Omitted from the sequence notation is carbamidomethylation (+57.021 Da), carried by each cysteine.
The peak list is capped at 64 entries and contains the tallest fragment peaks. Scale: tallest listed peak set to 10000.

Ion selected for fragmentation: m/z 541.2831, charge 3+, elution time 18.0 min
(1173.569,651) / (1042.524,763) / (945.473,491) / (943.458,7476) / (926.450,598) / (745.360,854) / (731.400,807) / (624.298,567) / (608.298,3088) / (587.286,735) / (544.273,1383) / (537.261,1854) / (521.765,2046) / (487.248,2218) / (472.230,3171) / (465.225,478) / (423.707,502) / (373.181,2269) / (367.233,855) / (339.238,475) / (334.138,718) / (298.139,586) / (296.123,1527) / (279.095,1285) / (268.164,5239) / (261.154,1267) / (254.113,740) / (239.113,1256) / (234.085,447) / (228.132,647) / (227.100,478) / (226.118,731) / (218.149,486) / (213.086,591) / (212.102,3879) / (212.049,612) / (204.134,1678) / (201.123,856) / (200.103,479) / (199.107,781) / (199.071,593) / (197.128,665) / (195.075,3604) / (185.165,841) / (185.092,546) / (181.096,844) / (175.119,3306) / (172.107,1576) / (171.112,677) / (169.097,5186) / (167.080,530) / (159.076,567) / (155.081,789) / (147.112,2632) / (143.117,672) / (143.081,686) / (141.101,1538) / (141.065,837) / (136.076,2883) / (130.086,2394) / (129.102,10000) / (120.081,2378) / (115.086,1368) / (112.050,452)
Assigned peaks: 175.119 y1 | 195.075 b2-NH3 | 212.102 b2 | 268.164 int PAV | 296.123 b3-NH3 | 367.233 int PAVV | 373.181 y7(2+) | 423.707 y8(2+) | 472.230 y9(2+) | 521.765 y10(2+) | 537.261 y5 | 608.298 y6 | 745.360 y7 | 943.458 y9 | 1042.524 y10
Leading candidate: NPTPAVVPTHASSTSR
P(correct): 0.99
Formula: C68H112N22O24
Calculated monoisotopic mass: 1620.8220 Da
Precursor error: +3.4 ppm
Explained intensity: 40%
Cleavages seen: 8 of 15
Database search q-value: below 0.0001
Order taken from the database: N1-P2, T3-V6, S12-S15

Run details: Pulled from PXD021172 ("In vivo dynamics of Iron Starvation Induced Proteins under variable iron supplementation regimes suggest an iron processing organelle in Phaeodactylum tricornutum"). The sample was sourced from Phaeodactylum tricornutum. The sample: material: cells. The sample was digested using trypsin. The instrument in this experiment was Q Exactive Plus.